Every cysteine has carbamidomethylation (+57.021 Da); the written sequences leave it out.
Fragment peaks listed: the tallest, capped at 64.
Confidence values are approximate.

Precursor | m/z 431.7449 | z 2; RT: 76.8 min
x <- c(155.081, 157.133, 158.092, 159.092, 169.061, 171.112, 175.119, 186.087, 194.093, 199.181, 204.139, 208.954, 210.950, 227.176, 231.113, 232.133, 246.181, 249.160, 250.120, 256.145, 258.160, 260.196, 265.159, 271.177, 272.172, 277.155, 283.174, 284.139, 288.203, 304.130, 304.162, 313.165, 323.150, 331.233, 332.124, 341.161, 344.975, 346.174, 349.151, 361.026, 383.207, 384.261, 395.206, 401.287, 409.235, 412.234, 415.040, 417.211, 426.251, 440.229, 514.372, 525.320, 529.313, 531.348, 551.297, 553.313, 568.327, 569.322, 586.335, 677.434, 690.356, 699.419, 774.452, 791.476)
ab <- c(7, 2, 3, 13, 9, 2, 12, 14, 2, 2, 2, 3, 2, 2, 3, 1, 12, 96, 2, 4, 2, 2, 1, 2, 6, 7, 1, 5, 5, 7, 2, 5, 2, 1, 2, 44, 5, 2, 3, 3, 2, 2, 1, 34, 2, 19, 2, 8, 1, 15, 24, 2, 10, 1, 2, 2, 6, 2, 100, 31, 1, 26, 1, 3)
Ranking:
- YIGPWVK: probable
PTMs: none | Chemical formula: C44H63N9O9 | Theoretical neutral mass: 861.4749 Da | Error: +0.4 ppm | Bonds covered: 4 of 6 | Protein match: Small ribosomal subunit protein uS4 (rpsD, O66484) | Residues: 4-10 | Neutral mass: 861.475 Da
Peak identities:
155.081,internal GP
159.092,Imm-W
171.112,internal IG
246.181,y2
249.160,a2
256.145,internal PW-CO
265.159,y4²⁺
277.155,b2
284.139,internal PW
341.161,internal GPW
383.207,internal PWV
440.229,internal GPWV
529.313,y4
586.335,y5
699.419,y6

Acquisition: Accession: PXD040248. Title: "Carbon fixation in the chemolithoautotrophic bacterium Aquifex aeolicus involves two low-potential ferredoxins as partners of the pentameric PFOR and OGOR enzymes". Derived from Aquifex aeolicus. The sample: strain: VF5; material: cells; medium: SME mineral medium with thiosulfate under H2/CO2; time: late exponential phase; extract: total protein extract (5% SDS), S-Trap digestion. Protease: trypsin. Instrument: Q Exactive, HCD.